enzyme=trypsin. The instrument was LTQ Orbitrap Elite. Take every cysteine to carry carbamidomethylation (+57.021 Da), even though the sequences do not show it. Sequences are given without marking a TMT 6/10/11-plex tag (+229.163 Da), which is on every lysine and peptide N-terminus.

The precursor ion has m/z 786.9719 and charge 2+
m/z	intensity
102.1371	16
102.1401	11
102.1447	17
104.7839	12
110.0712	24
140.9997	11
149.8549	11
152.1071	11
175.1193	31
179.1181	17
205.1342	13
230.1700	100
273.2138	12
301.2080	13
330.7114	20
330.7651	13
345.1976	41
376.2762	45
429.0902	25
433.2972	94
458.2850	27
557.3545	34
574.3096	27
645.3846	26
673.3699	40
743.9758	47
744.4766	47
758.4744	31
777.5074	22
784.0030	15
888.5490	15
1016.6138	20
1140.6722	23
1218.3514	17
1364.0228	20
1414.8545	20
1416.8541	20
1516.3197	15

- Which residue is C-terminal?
  The residue is lysine (K).

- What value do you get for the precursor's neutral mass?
  Applying (m/z − 1.00728) × 2 yields 1571.929 Da.

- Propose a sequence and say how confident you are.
  DLVQNLLDGK (firm)

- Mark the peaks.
  230.1700 [whole tag] | 433.2972 [y2] | 376.2762 [y1] | 345.1976 [b1] | 557.3545 [b3] | 458.2850 [b2] | 1140.6722 [b8] | 1016.6138 [y7] | 888.5490 [y6]

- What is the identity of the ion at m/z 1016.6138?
  Identity of m/z 1016.6138: y7 - the last 7 residues (QNLLDGK), charge 1+.

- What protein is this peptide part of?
  TATA-box binding protein associated factor 4 (Taf4, A0A0G2K849), residues 553 to 562; it is shared, with other genes numbering 1.

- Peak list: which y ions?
  y1, y2, y6 and y7.